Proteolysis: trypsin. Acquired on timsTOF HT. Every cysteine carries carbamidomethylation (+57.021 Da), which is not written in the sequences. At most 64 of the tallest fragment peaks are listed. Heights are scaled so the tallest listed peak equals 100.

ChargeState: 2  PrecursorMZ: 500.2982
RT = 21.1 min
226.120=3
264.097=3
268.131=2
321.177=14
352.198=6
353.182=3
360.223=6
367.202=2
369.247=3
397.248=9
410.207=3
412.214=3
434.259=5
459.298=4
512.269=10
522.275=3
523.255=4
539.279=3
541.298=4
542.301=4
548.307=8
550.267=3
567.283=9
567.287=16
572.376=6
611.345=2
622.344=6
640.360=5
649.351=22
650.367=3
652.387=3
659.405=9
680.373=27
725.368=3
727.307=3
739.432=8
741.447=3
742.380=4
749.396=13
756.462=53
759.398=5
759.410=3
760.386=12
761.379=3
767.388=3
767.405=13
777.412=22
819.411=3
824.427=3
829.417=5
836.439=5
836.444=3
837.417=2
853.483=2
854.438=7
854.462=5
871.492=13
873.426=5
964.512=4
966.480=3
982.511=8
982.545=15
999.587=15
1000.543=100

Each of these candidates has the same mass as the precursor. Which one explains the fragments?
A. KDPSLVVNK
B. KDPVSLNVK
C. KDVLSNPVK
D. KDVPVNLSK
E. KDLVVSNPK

Choose A, KDPSLVVNK.

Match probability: 99%
Annotation:
y7	756.462
p	999.587
y8	871.492
y6	659.405
b7	739.432
y5	572.376
b6-H2O	622.344
y3	360.223
y8-NH3	854.462
b6	640.360
y4	459.298
b5	541.298
b4-H2O	410.207
b8-NH3	836.444
b2-H2O	226.120
b8	853.483